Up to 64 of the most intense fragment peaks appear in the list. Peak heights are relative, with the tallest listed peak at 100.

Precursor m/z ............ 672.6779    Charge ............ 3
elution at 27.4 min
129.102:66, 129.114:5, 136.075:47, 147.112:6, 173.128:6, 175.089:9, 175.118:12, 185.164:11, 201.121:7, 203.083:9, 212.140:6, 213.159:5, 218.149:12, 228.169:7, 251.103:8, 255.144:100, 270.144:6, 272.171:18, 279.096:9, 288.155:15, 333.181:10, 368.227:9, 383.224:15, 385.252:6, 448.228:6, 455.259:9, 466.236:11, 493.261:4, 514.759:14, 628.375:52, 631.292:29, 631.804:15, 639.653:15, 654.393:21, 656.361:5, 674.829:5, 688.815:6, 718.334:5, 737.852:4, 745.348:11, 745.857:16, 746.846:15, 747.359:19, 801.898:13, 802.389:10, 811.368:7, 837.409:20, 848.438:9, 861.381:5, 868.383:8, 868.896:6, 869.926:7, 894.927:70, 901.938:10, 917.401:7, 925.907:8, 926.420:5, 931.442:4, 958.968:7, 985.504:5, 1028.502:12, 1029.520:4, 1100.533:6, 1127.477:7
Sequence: VKDALIDARPSSAEDC(cam)IR
How sure: high
Molecular formula: C83H142N26O30S
Precursor error: +0.6 ppm
Intensity explained: 22%
Cleavages seen: 9 of 17
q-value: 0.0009
Protein match: E1 ubiquitin-activating enzyme (uba-1, Q27481)
Protein positions: 741-758
Species: Caenorhabditis elegans
Residues whose order the peaks leave open: A8-D15, C16-I17
What each peak is:
- immonium R, 129.11
- y1, 175.12
- b2, 228.17
- y3, 448.23
- y11^2, 631.29
- y17^3, 639.65
- y12^2, 688.82
- y13^2, 745.35
- y14^2, 801.90
- y15^2, 837.41
- y16^2, 894.93
- y17^2, 958.97

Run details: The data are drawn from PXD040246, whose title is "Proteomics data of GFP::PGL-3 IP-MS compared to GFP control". The biological source of the sample is Caenorhabditis elegans. Recorded for this sample: material: embryos; treatment: heat stress (26 °C); extract: GFP-Trap immunoprecipitation. Proteins were cut into peptides with trypsin. Which instrument and fragmentation? Orbitrap Exploris 480 and HCD.